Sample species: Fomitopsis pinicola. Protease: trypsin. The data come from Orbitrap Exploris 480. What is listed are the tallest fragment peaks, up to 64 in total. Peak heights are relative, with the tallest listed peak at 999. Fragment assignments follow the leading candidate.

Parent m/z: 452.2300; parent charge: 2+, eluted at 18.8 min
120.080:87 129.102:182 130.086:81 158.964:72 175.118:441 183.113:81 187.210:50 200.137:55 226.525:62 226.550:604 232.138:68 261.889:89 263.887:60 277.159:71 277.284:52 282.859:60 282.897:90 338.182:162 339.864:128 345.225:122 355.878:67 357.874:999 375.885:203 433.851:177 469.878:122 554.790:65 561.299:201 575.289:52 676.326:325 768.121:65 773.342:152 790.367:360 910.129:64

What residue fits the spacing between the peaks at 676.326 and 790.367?
The match is asparagine (N): gap 114.041, residue mass 114.043.

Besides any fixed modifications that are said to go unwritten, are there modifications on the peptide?
The answer is no.

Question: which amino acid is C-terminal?
Arginine, symbol R.

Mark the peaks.
y1 = 175.12 | a2 = 200.14 | y2 = 232.14 | y3 = 345.23 | y5 = 561.30 | y6 = 676.33 | y7-NH3 = 773.34 | y7 = 790.37

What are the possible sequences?
INDSELGR
Reliability: 99%
Other contenders: -

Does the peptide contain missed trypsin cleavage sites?
No missed cleavages.

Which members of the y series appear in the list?
y1, y2, y3, y5, y6 and y7.

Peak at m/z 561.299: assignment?
The peak at m/z 561.299 is assigned to y5, which represents the last 5 residues (SELGR), charge 1+.